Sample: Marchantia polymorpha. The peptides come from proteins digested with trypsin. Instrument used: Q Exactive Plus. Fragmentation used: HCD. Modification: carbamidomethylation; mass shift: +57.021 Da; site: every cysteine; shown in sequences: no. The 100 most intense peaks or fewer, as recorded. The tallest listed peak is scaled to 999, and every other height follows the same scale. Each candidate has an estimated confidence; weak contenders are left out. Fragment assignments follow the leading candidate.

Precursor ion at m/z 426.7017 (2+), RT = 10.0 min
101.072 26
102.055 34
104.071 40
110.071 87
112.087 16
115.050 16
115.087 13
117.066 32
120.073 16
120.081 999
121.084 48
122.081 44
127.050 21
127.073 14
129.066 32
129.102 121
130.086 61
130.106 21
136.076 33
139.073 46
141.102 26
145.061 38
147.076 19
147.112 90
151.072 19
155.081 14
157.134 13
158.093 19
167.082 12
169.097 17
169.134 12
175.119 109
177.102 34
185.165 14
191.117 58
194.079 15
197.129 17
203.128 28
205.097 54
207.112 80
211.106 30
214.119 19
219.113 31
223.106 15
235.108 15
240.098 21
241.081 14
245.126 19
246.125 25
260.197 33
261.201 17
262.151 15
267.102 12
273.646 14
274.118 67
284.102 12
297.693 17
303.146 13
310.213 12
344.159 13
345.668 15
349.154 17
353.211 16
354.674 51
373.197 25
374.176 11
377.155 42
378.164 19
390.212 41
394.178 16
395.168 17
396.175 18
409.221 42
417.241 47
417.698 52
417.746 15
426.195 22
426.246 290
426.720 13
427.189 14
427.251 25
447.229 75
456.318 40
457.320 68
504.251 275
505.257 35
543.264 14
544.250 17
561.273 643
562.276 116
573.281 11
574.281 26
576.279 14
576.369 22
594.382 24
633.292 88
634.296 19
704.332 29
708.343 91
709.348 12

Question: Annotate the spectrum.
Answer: internal GA-CO at 101.072, Imm-R-NH3 at 112.087, internal GG at 115.050, a(2) at 117.066, Imm-F at 120.081, Imm-F iso1 at 121.084, b(2)-H2O at 127.050, internal GA at 129.066, b(2) at 145.061, y(1)-NH3 at 158.093, y(1) at 175.119, internal FG-CO at 177.102, internal FG at 205.097, internal SF-CO at 207.112, internal SF at 235.108, y(2)-NH3 at 245.126, y(2) at 262.151, b(3)-H2O at 274.118, y(8)-H2O²⁺ at 345.668, b(4) at 349.154, y(8)²⁺ at 354.674, y(4) at 390.212, prec-H2O²⁺ at 417.698, y(5) at 447.229, y(6) at 504.251, y(6) iso1 at 505.257, y(7)-H2O at 543.264, y(7)-NH3 at 544.250, y(7) at 561.273, y(7) iso1 at 562.276, y(8) at 708.343, y(8) iso1 at 709.348

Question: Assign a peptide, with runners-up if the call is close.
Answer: GSFGGGGASR
Probability correct: 0.99

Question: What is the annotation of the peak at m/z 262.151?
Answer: Ion: y(2). m/z: 262.151. Corresponds to the last 2 residues (SR), charge 1+.

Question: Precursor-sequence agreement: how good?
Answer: m/z calculated: 426.7016. Resulting error: +0.3 ppm.

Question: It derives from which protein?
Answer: 2'-phosphotransferase (AXG93_1112s1370, A0A176WAP8), residues 79 to 88 (shared; other genes: 1).